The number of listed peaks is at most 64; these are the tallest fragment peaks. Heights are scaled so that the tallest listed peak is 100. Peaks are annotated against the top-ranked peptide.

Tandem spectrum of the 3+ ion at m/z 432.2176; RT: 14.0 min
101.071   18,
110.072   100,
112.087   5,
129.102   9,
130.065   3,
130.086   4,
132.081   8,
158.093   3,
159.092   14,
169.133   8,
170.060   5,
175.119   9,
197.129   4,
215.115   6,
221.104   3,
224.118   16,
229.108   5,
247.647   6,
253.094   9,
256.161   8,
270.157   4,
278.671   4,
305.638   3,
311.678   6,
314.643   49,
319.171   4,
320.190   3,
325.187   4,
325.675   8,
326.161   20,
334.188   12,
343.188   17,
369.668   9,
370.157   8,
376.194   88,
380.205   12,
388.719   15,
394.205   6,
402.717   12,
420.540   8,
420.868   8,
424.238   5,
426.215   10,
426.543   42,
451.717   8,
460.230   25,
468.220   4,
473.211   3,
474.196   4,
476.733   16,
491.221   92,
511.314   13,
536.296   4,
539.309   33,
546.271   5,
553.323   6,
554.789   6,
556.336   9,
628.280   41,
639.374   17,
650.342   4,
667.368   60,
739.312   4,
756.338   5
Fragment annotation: 175.119 [y1 +R], 319.171 [y3 +SG], 376.194 [y4 +G], 491.221 [y5 +D], 628.280 [y6 +H], 314.643 [y6^2], 756.338 [y7 +Q], 476.733 [y9^2 +PV], 554.789 [y10^2 +R], 343.188 [b2 +WR], 539.309 [b4 +PV], 270.157 [b4^2], 667.368 [b5 +Q], 334.188 [b5^2], 402.717 [b6^2 +H], 460.230 [b7^2 +D], 158.093 [y1-NH3], 215.115 [y2-NH3], 473.211 [y5-H2O], 474.196 [y5-NH3], 305.638 [y6-H2O^2], 739.312 [y7-NH3], 369.668 [y7-H2O^2], 370.157 [y7-NH3^2], 468.220 [y9-NH3^2], 546.271 [y10-NH3^2], 326.161 [b2-NH3], 650.342 [b5-NH3], 325.675 [b5-NH3^2], 394.205 [b6-NH3^2], 451.717 [b7-NH3^2], 511.314 [a4], 639.374 [a5], 426.215 [p-H2O^3], 426.543 [p-NH3^3], 169.133 [int. PV-CO], 197.129 [int. PV], 253.094 [int. HD], 325.187 [int. PVQ], 101.071 [imm. Q], 110.072 [imm. H], 112.087 [imm. R-NH3], 159.092 [imm. W]
Proposed peptides:
1. WRPVQHDGSGR | 0.99
Modified residues: none
Chemical formula: C55H83N21O16
Monoisotopic mass: 1293.6327 Da
Precursor mass error: -1.3 ppm
Explained intensity: 85%
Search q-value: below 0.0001
Precursor neutral mass: 1293.631 Da

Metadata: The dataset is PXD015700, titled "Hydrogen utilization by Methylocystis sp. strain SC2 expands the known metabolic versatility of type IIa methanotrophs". The sample comes from Methylocystis hydrogenophila. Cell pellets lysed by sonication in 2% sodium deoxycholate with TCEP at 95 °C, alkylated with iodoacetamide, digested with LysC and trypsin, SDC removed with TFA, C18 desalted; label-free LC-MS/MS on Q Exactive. Recorded for this sample: strain: SC2; material: cells. Protein digestion was performed with trypsin. Measurements were performed with Q Exactive as the instrument.